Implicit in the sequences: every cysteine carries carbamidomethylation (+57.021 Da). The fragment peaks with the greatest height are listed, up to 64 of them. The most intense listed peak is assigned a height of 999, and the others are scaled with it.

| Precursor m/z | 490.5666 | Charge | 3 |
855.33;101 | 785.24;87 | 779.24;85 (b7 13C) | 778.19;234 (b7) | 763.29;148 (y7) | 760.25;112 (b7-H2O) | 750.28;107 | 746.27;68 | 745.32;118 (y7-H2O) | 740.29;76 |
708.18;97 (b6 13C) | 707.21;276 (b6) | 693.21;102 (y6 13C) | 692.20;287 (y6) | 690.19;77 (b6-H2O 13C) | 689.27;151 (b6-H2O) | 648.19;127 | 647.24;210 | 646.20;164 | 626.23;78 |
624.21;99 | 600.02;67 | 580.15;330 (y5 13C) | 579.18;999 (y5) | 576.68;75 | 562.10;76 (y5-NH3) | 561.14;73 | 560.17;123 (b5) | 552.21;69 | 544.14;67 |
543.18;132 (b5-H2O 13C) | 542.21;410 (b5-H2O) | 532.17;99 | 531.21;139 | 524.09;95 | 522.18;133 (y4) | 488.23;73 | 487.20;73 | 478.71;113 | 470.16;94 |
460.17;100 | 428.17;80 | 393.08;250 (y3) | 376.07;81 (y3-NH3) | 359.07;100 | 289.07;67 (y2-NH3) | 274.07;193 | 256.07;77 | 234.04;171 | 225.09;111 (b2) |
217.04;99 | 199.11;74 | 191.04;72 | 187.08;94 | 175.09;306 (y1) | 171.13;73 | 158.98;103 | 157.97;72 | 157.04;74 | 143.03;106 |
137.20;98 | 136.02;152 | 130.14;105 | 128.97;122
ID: HSSFTFAIGESMR
Confidence: almost certain, 99%
Theoretical neutral mass: 1468.6769 Da
Precursor mass error: +0.7 ppm
Bonds covered: 8 of 12
Protein: Nitrogenase iron-molybdenum cofactor biosynthesis protein NifE (nifEN, Q9KJL7)
Protein positions: 713-725
Taxon: Trichodesmium erythraeum
Order not shown by the fragments: H1-S2, S3-T5, S11-M12

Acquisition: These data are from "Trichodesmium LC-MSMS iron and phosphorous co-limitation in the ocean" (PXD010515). The specimen is from Trichodesmium erythraeum IMS101. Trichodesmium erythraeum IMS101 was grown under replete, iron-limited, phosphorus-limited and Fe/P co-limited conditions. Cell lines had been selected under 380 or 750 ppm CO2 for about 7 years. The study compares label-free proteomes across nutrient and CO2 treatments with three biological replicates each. Proteins were cut into peptides with trypsin. Acquisition instrument: Orbitrap Fusion. The fragment scans are low resolution (about ±0.5 m/z).